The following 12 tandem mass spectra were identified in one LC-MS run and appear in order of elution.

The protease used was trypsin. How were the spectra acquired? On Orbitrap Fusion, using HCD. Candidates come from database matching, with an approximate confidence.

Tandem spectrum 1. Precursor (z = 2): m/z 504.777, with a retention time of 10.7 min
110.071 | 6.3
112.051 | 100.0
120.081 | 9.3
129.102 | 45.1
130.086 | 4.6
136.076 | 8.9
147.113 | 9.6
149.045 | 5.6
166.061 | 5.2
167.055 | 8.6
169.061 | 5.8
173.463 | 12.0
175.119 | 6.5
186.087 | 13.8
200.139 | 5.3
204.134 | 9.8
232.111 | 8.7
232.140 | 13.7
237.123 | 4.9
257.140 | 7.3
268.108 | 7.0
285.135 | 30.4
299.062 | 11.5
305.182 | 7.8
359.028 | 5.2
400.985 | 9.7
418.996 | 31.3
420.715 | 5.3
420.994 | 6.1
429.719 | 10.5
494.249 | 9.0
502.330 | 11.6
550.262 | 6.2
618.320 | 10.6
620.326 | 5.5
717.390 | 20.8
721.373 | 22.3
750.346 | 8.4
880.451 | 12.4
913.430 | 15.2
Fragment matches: 136.08 imm. Y; 175.12 y1; 232.14 y2; 618.32 y6; 717.39 y7; 880.45 y8
Match: KYVTVADGR (0.90)

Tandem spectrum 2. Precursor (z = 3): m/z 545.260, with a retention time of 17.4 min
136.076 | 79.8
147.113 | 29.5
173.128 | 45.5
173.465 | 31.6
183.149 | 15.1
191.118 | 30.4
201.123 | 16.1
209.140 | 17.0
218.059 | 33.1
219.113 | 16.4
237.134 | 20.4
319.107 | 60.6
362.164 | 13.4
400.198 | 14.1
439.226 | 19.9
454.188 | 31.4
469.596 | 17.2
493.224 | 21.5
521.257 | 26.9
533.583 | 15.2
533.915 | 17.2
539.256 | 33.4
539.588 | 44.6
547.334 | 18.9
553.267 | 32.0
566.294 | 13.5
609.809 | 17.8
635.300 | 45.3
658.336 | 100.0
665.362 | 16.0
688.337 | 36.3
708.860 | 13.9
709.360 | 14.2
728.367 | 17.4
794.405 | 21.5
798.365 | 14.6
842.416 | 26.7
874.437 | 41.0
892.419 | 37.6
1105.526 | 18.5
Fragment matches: 136.08 imm. Y; 147.11 y1; 173.13 internal LS-28; 201.12 internal LS; 218.06 b2; 319.11 b3; 439.23 y12(3+); 539.26 p-18(3+); 539.59 p-17(3+); 553.27 y10(2+); 566.29 y5; 609.81 y11(2+); 658.34 y12(2+); 665.36 y6; 708.86 y13(2+); 709.36 y13(2+) M+1; 728.37 y14-18(2+); 794.41 y7; 1105.53 y10
Match: C[+57.0215]GTPLSSHEVAQGYK (0.99)

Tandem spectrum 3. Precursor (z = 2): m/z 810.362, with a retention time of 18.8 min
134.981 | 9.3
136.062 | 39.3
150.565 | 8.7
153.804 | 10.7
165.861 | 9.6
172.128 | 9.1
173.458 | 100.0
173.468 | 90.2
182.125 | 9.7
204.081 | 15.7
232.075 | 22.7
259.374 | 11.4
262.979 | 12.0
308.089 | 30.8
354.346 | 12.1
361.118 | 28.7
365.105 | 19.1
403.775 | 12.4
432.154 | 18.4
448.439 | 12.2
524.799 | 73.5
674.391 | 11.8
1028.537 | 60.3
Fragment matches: 204.08 a2; 232.08 b2; 361.12 b3; 432.15 b4; 1028.54 y10
Match: C[+57.0215]AEAC[+57.0215]PEGAITQNAK (0.90)

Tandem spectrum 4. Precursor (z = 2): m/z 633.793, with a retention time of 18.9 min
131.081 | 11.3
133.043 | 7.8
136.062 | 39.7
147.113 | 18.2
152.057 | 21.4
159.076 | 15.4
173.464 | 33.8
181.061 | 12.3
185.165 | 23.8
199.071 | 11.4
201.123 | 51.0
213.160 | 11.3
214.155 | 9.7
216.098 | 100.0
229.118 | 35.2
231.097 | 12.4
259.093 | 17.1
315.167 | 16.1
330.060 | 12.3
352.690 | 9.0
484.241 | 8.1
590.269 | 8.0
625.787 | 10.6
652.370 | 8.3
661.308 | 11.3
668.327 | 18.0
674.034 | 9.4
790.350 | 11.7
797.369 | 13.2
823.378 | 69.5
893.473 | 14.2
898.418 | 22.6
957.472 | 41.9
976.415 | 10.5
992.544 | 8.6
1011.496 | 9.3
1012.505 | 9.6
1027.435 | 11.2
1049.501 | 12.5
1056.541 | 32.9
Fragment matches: 133.04 imm. C(cam); 147.11 y1; 201.12 a2; 229.12 b2; 823.38 y7
Match: DLSQPGQYAC[+57.0215]K (0.90)

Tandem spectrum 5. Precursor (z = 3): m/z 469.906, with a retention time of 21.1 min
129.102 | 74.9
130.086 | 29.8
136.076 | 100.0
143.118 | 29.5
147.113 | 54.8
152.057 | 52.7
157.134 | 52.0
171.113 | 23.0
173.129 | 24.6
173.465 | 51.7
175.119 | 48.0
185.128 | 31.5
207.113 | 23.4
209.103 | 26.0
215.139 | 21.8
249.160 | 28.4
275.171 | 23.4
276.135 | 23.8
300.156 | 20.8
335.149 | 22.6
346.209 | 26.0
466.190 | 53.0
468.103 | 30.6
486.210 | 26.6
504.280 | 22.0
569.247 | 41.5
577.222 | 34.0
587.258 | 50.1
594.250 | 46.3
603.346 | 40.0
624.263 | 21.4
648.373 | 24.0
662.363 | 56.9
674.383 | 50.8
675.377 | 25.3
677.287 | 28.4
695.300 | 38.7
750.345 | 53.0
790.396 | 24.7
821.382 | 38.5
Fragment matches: 129.10 y1-18; 130.09 y1-17; 136.08 imm. Y; 147.11 y1; 209.10 b2; 275.17 y3; 276.14 internal FAG; 346.21 y4; 486.21 b4; 569.25 b5-18; 587.26 b5; 603.35 y7; 674.38 y8
Match: HAYNTFAGTVAAGK (0.99)

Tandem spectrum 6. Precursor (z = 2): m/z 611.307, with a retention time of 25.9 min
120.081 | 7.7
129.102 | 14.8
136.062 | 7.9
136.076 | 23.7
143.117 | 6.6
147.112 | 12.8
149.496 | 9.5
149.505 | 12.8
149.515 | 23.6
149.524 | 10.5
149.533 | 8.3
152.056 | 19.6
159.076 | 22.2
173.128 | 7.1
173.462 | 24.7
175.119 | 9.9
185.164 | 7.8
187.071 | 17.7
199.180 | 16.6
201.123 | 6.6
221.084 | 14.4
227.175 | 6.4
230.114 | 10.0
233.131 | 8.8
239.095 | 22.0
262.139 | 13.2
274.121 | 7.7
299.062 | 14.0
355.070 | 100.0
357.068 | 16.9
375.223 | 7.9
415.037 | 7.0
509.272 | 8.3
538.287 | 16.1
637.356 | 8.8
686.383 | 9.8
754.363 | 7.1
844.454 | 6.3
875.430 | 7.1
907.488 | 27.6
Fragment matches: 129.10 y1-18; 136.08 imm. Y; 147.11 y1; 159.08 a2; 187.07 b2; 262.14 y2; 375.22 y3; 509.27 y9-18(2+); 538.29 y4; 637.36 y5; 907.49 y8
Match: DAQGNVVYLDK (0.99)

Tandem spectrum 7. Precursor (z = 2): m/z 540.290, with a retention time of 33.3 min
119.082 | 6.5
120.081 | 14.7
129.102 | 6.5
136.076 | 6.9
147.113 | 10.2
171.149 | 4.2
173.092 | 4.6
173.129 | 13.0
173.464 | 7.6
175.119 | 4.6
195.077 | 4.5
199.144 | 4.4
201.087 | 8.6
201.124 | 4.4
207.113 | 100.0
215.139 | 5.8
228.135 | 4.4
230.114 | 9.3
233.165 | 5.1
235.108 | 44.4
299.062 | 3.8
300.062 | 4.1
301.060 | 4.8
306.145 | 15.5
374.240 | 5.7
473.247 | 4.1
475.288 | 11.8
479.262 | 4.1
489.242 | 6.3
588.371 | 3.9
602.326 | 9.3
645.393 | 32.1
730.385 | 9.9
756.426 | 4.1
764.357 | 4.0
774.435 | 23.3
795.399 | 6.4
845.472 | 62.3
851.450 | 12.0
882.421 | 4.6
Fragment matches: 120.08 imm. F; 129.10 y1-18; 147.11 y1; 173.09 internal AE-28; 201.09 internal AE; 207.11 a2; 215.14 internal IT; 228.14 internal GAV; 230.11 internal TGA; 235.11 b2; 306.15 b3; 374.24 y4; 475.29 y5; 588.37 y6; 645.39 y7; 756.43 y8-18; 774.44 y8; 845.47 y9
Match: SFAEGITGAVK (0.99)

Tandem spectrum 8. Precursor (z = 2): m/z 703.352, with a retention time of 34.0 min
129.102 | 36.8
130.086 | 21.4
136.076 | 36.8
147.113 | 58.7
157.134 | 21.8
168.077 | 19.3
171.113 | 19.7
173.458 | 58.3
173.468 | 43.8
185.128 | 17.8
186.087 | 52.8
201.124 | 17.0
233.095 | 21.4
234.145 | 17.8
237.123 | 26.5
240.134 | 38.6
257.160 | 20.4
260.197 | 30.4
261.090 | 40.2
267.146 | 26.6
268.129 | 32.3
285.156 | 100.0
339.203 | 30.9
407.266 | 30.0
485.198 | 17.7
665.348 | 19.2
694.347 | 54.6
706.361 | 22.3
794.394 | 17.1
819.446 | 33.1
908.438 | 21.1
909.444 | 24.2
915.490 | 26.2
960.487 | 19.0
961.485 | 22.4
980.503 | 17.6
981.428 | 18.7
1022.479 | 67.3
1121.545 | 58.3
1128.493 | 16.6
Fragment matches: 129.10 y1-18; 130.09 y1-17; 147.11 y1; 168.08 b2-18; 186.09 b2; 257.16 a3; 260.20 y2; 267.15 b3-18; 268.13 b3-17; 285.16 b3; 407.27 y3; 665.35 y5; 694.35 p-18(2+); 794.39 y6; 908.44 y7; 909.44 y7 M+1; 981.43 b9-18; 1022.48 y8; 1121.55 y9; 1128.49 b10-18
Match: QGVVNNEEEFIK (0.99)

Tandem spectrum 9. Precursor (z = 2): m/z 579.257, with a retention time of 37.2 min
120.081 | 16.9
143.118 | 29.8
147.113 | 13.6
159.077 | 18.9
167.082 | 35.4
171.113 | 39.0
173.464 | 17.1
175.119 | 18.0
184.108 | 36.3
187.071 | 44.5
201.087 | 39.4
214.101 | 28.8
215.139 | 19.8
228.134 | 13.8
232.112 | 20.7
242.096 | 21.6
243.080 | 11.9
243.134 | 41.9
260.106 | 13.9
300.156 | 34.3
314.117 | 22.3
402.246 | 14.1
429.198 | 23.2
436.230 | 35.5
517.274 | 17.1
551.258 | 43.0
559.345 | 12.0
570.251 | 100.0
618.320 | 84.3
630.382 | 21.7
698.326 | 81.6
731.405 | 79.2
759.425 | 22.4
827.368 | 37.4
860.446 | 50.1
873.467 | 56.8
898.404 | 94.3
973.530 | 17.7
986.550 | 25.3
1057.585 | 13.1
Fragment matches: 120.08 imm. F; 175.12 y1; 232.11 a2; 242.10 b2-18; 243.08 b2-17; 260.11 b2; 314.12 b3-17; 436.23 y3; 551.26 y4; 570.25 p-18(2+); 698.33 y5; 827.37 y6; 898.40 y7
Match: QMAEFDNFR (0.99)

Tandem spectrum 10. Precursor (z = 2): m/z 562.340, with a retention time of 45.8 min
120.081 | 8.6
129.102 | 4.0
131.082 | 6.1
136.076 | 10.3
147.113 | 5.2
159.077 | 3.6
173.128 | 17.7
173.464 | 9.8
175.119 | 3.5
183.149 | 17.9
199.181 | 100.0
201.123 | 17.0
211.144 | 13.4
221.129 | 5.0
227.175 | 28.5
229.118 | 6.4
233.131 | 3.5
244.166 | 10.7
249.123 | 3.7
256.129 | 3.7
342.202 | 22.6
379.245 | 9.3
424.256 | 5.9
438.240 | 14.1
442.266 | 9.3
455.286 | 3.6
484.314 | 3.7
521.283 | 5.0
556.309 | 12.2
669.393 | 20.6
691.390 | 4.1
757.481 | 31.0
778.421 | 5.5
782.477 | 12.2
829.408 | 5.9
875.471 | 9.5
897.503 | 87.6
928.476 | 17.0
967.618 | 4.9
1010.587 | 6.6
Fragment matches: 129.10 y1-18; 147.11 y1; 199.18 a2; 201.12 internal ID-28; 227.18 b2; 229.12 internal ID; 244.17 y2; 342.20 b3; 424.26 y4-18; 442.27 y4; 455.29 b4; 556.31 y5; 669.39 y6; 782.48 y7; 897.50 y8; 1010.59 y9
Match: LIDILNPTPK (0.99)

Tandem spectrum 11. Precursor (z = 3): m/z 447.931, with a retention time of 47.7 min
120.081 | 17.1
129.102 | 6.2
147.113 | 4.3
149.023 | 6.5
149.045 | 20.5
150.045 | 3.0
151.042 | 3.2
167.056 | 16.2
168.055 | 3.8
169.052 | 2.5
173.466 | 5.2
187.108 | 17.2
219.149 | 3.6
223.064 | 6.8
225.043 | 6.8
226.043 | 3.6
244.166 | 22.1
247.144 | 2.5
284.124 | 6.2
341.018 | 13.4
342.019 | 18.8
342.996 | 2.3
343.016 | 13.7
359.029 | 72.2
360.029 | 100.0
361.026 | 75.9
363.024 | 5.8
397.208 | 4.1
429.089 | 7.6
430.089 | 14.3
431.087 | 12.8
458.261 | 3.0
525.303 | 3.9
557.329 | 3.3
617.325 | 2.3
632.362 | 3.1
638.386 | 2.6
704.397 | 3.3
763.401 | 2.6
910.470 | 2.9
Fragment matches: 120.08 imm. F; 129.10 y1-18; 147.11 y1; 244.17 y2; 458.26 y4; 525.30 b5; 557.33 y5; 638.39 b6; 704.40 y6
Match: KIPDAIFVVDPK (0.90)

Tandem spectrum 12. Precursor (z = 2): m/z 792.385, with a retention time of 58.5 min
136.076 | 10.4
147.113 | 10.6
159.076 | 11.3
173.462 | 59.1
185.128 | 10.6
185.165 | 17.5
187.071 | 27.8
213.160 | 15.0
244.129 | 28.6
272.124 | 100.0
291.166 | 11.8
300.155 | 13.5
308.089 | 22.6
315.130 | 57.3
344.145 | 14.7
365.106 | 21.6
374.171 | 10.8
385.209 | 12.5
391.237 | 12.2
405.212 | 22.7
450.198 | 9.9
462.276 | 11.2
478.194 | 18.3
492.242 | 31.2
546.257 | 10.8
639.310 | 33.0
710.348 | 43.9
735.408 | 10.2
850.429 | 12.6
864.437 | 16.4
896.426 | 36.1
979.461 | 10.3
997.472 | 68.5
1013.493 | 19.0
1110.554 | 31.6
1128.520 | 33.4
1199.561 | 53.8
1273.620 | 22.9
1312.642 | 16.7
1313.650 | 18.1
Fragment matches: 136.08 imm. Y; 147.11 y1; 244.13 a3; 272.12 b3; 300.16 internal IAD; 385.21 b4; 391.24 y3; 462.28 y4; 735.41 y7; 850.43 y8; 1013.49 y9; 1128.52 y10; 1199.56 y11; 1312.64 y12; 1313.65 y12 M+1
Match: DGVIADYDTTAAMLK (0.99)